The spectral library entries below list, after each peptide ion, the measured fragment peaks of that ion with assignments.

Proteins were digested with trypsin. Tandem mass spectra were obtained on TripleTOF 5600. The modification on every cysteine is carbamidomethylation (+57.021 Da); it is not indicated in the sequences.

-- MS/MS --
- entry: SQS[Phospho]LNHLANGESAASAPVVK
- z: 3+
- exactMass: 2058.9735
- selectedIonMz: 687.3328
# m/z	abundance	Annotation
2059.986	91
1361.610	9
1231.516	10
1231.511	15	b11
1200.624	6	y13
1129.573	6	y12
1102.477	6	b10
1045.441	6	b9
1015.551	15	y11
1004.484	7	b10-H3PO4
947.471	9	b9-H3PO4
931.394	18	b8
922.944	6	y18++
860.416	6
833.421	19	b8-H3PO4
829.476	66	y9
805.427	6
762.385	6	b7-H3PO4
747.278	10	b6
743.437	9
742.443	55	y8
730.818	17	b14++
722.302	6	b14-NH3++
695.291	8	b13++
681.665	10	precursor-NH3+++
677.776	6
671.408	100	y7
669.270	8
659.766	6	b12++
651.267	6	b12-NH3++
650.775	6	b12-H2O++
649.310	11	b6-H3PO4
646.307	6	b13-H3PO4++
637.794	6
637.307	5
602.272	8
600.369	66	y6
596.256	6
547.304	7
545.233	6
514.331	6
513.336	21	y5
442.301	67	y4
436.253	7
434.207	9
398.205	11	b4-H3PO4
370.158	6
367.235	10	internal-APVV
365.193	6	internal-LNH
337.192	9
301.114	6	internal-NGE
296.198	16	internal-PVV
285.119	13	b3-H3PO4
256.099	11
252.112	7
246.183	13	y2
228.173	6
216.095	6	b2
199.067	5
197.128	21	internal-PV
159.075	9	internal-SA
147.116	10
110.071	7	Imm-H
105.066	6
Assignment confidence: 0.98